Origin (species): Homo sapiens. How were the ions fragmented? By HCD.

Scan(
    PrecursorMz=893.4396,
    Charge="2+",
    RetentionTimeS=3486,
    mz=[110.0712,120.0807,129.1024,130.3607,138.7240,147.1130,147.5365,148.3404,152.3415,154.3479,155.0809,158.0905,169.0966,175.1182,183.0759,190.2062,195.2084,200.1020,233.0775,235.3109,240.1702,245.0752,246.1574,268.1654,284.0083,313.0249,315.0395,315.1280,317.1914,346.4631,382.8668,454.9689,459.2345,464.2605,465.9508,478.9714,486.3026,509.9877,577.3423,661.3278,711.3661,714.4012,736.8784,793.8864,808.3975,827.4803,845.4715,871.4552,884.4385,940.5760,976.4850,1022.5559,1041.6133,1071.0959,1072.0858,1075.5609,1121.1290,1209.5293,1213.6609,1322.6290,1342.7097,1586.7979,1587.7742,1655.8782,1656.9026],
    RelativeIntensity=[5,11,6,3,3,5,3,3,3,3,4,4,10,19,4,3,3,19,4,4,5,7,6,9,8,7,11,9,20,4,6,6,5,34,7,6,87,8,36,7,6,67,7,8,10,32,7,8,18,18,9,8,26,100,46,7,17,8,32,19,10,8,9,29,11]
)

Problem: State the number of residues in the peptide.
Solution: 16 amino acid residues.

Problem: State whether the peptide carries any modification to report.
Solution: None to report.

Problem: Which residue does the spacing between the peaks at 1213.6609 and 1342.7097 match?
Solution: The match is glutamate (E): gap 129.0488, residue mass 129.0426.

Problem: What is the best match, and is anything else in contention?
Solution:
- AQDEEGDTLLHLFAAR	high

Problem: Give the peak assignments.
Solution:
* 110.0712 = immonium H
* 120.0807 = immonium F
* 158.0905 = y1-17
* 175.1182 = y1
* 183.0759 = b2-17
* 200.1020 = b2
* 245.0752 = int DE
* 246.1574 = y2
* 315.1280 = b3
* 317.1914 = y3
* 464.2605 = y4
* 577.3423 = y5
* 714.4012 = y6
* 793.8864 = y14(2+)
* 827.4803 = y7
* 884.4385 = p-18(2+)
* 940.5760 = y8
* 1041.6133 = y9
* 1209.5293 = b11
* 1213.6609 = y11
* 1322.6290 = b12
* 1342.7097 = y12